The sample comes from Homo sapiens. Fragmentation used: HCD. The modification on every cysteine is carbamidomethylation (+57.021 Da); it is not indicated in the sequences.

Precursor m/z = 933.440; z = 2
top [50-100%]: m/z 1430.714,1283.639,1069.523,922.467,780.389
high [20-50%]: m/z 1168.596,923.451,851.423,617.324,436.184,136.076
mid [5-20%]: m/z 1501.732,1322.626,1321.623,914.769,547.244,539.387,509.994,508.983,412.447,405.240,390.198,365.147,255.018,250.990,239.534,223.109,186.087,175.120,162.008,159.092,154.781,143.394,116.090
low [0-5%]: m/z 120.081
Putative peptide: YSNAFDVFAAYGGLNEK
Probability correct: 0.99
Molecular formula: C86H120N20O27
Intensity explained: 74%
Organism: Homo sapiens
Observed mass: 1864.865 Da
Peak assignments:
390.198	y3 +NEK
617.324	y6 +GGL
780.389	y7 +Y
851.423	y8 +A
922.467	y9 +A
1069.523	y10 +F
1168.596	y11 +V
1283.639	y12 +D
1430.714	y13 +F
1501.732	y14 +A
365.147	b3 +YSN
436.184	b4 +A
223.109	a2
186.087	internal NA
120.081	immonium F
136.076	immonium Y